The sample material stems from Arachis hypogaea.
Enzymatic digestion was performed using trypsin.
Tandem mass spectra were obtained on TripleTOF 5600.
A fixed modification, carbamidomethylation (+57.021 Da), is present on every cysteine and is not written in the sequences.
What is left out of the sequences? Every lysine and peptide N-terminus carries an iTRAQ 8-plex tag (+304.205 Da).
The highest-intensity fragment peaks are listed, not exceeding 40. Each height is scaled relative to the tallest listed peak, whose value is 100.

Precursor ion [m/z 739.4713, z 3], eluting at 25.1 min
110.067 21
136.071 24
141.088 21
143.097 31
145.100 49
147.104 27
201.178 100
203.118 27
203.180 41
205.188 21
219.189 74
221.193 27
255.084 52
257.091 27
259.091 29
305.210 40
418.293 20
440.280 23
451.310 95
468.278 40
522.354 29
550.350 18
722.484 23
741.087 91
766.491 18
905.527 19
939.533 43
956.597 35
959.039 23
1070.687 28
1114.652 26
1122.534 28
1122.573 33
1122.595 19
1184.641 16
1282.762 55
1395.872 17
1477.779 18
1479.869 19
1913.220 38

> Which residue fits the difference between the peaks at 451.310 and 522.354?
Gap 71.044: alanine (A), residue mass 71.037.

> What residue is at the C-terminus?
Lysine, K.

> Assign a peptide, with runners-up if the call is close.
- YGIKPDLVSLAK	very strong, 99%

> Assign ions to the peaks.
a1: 440.280
y1: 451.310
b1: 468.278
y2: 522.354
y4: 722.484
b4: 1070.687
b6: 1282.762
b7: 1395.872

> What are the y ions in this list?
y1, y2 and y4.